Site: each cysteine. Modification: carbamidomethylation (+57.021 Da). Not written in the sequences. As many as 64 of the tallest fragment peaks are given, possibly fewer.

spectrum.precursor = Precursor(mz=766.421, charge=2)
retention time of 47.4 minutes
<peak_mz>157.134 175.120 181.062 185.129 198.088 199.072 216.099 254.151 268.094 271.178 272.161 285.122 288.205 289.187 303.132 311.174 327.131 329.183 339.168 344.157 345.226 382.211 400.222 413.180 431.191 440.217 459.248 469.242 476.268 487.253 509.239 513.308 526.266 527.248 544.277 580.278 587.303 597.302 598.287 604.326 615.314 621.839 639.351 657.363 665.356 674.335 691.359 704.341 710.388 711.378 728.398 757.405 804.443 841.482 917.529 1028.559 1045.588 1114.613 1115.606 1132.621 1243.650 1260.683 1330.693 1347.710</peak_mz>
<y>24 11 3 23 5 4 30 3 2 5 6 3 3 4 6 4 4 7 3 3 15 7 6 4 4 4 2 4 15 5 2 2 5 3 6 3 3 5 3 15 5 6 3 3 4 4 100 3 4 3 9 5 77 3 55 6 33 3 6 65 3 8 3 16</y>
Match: ALSQSQLISQMGIR, probability 99%
PTMs: none; Calculated mass: 1530.8188 Da; From protein: TOX high mobility group box family member 2 (TOX2, Q96NM4); Location: 179-192; Taxon: Homo sapiens; Residues the ladder does not order: A1-L2
Peak labels:
mz,ion
691.359,y6
804.443,y7
1132.621,y10
917.529,y8
1045.588,y9
216.099,int(SQ)
157.134,a2
185.129,b2
1347.710,y12
604.326,y5
476.268,y4
345.226,y3
175.120,y1
728.398,b7
1260.683,y11
382.211,b4-18
329.183,int(LSQ)
303.132,int(SQS)
1028.559,y9-17
272.161,b3
400.222,b4
621.839,y11-18^2+
198.088,int(SQ-18)
487.253,b5
615.314,b6
597.302,b6-18
271.178,y2-17
710.388,b7-18
665.356,y12-18^2+
469.242,b5-18
311.174,int(LSQ-18)
431.191,int(SQSQ)
674.335,y6-17
285.122,int(SQS-18)
1330.693,y12-17
711.378,b7-17
1243.650,y11-17
254.151,b3-18
288.205,y2
587.303,y5-17
598.287,b6-17
841.482,b8
1114.613,y10-18
344.157,int(QSQ)

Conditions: The sample material stems from Homo sapiens. The method of fragmentation was HCD.